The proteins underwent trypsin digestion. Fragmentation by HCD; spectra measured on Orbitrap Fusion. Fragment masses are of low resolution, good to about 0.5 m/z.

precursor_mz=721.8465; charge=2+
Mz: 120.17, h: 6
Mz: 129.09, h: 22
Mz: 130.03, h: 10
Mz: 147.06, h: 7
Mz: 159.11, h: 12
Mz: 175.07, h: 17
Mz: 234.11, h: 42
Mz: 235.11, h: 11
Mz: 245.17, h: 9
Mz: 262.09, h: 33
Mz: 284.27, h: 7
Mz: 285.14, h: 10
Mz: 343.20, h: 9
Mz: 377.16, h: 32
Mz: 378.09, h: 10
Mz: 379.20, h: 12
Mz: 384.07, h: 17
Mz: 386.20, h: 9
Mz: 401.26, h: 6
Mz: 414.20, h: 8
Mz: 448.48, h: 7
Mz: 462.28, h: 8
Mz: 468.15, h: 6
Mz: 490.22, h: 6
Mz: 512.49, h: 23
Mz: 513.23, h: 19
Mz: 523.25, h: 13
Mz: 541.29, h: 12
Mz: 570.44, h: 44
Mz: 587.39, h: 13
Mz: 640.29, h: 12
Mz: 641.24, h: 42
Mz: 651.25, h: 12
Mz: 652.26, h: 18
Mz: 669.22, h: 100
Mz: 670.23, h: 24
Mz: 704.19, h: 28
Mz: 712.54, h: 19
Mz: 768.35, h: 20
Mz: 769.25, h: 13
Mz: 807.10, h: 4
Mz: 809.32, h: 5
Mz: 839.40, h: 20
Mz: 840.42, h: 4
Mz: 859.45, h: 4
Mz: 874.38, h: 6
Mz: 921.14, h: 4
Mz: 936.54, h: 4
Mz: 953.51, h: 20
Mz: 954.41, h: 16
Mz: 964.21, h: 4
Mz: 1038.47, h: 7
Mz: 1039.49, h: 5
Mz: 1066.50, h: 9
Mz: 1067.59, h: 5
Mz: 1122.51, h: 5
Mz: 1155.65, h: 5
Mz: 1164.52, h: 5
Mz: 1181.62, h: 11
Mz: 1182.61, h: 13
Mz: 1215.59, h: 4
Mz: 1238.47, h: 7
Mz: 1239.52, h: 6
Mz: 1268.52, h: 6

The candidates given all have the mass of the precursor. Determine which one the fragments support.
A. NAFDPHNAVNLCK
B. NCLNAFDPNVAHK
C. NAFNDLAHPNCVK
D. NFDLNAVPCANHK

Chosen: D (NFDLNAVPCANHK). Compare the matched b and y ions: 2 for A, 2 for B, 2 for C and 11 for D.

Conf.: 99%
What each peak is:
y_6 669.22
a_2 234.11
b_2 262.09
b_3 377.16
y_6 isotope 670.23
y_1-18 129.09
y_8 839.40
y_7 768.35
y_9 953.51
y_6-17 652.26
y_7 isotope 769.25
y_6-18 651.25
y_11 1181.62
b_3 isotope 378.09
y_10 1066.50
b_2-17 245.17
a_4 462.28
y_1 147.06
y_2 284.27
immonium F 120.17
b_4 490.22
a_12 1268.52
y_10 isotope 1067.59
y_11-17 1164.52
y_9-17 936.54
y_8 isotope 840.42